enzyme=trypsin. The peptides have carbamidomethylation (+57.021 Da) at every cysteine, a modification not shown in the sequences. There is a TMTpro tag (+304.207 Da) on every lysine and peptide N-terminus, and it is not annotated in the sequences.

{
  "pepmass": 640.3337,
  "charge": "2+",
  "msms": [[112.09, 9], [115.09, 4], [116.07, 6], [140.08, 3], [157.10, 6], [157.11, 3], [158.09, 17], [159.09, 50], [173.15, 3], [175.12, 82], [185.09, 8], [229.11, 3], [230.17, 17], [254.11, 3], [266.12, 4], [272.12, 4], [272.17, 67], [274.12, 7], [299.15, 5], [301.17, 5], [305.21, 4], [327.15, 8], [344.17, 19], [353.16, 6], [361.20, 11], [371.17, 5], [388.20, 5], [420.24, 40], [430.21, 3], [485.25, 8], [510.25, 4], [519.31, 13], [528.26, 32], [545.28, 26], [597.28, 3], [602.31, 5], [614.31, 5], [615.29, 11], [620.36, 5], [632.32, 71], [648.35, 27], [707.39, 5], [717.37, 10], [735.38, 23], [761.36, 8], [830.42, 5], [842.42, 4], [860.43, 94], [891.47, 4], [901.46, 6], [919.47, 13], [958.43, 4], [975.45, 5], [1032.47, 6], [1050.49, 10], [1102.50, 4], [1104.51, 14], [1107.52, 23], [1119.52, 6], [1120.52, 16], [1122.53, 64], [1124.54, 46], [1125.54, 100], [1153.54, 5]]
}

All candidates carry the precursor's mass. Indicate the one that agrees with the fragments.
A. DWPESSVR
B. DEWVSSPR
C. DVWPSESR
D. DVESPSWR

D = DVESPSWR. Per candidate, the matched b and y ions number 3 for A, 4 for B, 5 for C and 11 for D.

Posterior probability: 99%
Ion assignments:
imm(R-NH3)	112.09
SP-CO internal	157.10
y1-H2O	157.11
y1-NH3	158.09
imm(W)	159.09
y1	175.12
SP internal	185.09
SPS-H2O internal	254.11
SPS internal	272.12
SW internal	274.12
cleaved tag	305.21
y2-NH3	344.17
PSW-H2O internal	353.16
y2	361.20
PSW internal	371.17
b1	420.24
b2	519.31
y4-NH3	528.26
y4	545.28
y5-H2O	614.31
y5-NH3	615.29
a3	620.36
y5	632.32
b3	648.35
a4	707.39
b4-H2O	717.37
b4	735.38
y6	761.36
y7-H2O	842.42
y7	860.43
a6	891.47
b6-H2O	901.46
b6	919.47